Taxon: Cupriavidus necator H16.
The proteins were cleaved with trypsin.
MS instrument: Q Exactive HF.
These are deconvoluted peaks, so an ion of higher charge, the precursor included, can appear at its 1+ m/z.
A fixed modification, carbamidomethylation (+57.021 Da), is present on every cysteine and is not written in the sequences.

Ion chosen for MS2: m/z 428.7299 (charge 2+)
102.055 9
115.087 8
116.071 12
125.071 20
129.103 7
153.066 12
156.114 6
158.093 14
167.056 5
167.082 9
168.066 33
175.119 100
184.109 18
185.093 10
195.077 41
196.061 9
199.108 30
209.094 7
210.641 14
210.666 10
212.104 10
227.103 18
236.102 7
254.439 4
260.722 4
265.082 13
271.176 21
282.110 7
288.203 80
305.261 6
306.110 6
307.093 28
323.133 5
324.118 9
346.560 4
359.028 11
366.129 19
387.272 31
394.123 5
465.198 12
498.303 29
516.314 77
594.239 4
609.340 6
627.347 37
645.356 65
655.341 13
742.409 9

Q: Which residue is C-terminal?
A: R (arginine).

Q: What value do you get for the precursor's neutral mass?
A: From (m/z − 1.00728) × 2 we get 855.445 Da.

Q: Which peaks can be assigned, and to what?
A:
| m/z | ion |
|---|---|
| 175.119 | y1 |
| 288.203 | y2 |
| 387.272 | y3 |
| 516.314 | y4 |
| 645.356 | y5 |
| 742.409 | y6 |
| 212.104 | b2 |
| 158.093 | y1-NH3 |
| 271.176 | y2-NH3 |
| 498.303 | y4-H2O |
| 627.347 | y5-H2O |
| 195.077 | b2-NH3 |
| 323.133 | b3-H2O |
| 324.118 | b3-NH3 |
| 184.109 | a2 |
| 199.108 | int. PE-CO |
| 209.094 | int. PE-H2O |
| 227.103 | int. PE |
| 102.055 | imm E |

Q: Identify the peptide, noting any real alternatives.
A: {"NPEEVLR": 0.99}

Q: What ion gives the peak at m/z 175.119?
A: What appears at m/z 175.119 is y1, namely the last residue (R), charge 1+.

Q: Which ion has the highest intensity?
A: Peak at m/z 175.119, assigned y1: the last residue (R), charge 1+.

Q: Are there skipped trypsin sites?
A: No missed sites.